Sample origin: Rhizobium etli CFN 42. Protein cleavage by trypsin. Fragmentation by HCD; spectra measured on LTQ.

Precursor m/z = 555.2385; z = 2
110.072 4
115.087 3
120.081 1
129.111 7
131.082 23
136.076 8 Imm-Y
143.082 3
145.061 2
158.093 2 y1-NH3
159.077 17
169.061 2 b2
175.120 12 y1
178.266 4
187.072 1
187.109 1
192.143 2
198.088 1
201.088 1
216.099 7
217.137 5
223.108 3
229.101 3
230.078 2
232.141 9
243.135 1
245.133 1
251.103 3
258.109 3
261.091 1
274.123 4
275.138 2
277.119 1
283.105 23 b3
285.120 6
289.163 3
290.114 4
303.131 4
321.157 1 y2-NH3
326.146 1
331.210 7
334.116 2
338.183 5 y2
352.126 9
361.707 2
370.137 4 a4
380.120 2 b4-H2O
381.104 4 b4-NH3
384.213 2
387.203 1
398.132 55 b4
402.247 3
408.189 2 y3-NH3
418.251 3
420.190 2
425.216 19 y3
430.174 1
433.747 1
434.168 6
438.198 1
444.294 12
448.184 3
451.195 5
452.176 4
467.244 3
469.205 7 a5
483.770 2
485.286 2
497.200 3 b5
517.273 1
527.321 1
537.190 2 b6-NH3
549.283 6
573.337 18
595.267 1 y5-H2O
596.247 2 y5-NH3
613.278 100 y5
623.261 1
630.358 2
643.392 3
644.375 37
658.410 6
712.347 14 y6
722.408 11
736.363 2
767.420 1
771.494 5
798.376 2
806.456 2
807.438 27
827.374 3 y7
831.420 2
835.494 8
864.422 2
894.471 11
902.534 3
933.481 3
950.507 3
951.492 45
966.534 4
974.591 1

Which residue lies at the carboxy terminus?
Arginine, i.e. R.

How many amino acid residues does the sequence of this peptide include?
It contains 10 residues.

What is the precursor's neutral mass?
It is 1108.462 Da, since (m/z − 1.00728) × 2 gives that value.

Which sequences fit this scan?
(pyro)-QGNDVGMSYR [0.99]

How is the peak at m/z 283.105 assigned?
Ion b3 is the peak at m/z 283.105: the first 3 residues (QGN), charge 1+.

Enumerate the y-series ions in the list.
y1, y2, y3, y5, y6 and y7.

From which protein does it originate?
Peptide methionine sulfoxide reductase MsrA (msrAb, Q2K237), residues 83 to 92.